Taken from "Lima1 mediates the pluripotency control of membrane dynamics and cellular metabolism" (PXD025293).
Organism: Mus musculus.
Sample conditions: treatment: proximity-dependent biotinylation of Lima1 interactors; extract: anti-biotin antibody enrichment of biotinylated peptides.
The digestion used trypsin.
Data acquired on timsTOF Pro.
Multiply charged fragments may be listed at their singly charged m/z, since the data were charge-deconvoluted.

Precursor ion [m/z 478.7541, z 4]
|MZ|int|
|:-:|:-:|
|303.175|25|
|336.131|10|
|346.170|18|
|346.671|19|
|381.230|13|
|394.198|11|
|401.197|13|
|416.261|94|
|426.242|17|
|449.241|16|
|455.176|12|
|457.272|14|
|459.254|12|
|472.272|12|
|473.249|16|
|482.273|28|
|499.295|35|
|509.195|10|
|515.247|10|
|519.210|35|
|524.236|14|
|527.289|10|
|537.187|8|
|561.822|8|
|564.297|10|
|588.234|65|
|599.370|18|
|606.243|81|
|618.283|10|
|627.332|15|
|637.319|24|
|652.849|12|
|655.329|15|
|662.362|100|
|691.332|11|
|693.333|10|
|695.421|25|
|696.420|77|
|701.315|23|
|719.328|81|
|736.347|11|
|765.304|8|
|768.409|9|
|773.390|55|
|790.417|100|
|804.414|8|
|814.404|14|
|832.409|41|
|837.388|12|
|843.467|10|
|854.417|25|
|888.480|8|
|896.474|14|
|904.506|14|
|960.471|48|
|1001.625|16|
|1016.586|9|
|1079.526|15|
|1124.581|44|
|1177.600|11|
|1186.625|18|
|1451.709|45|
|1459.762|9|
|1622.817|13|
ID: LIPHM[+15.9949]HSIIQYM[+15.9949]LQR (0.99)
PTMs: oxidation on M5 and oxidation on M12
Elemental formula: C85H138N24O22S2
Matched intensity: 35%
Cleavages seen: 8 of 14
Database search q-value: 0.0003
Source protein: Transportin-2 (Tnpo2, Q99LG2)
Position in protein: 248-262
Protein's organism: Mus musculus
Residues the ladder does not order: L1-H4, H6-S7, Y11-M12, Q14-R15
Peaks accounted for: 303.175 y2 | 416.261 y3 | 473.249 b8(2+) | 499.295 y4-CH4SO | 652.849 y10(2+) | 662.362 y5-CH4SO | 768.409 b7-CH4SO | 790.417 y6-CH4SO | 804.414 a7 | 814.404 b7-H2O | 832.409 b7 | 837.388 y6-NH3 | 854.417 y6 | 1016.586 y8-CH4SO | 1186.625 b10 | 1451.709 y11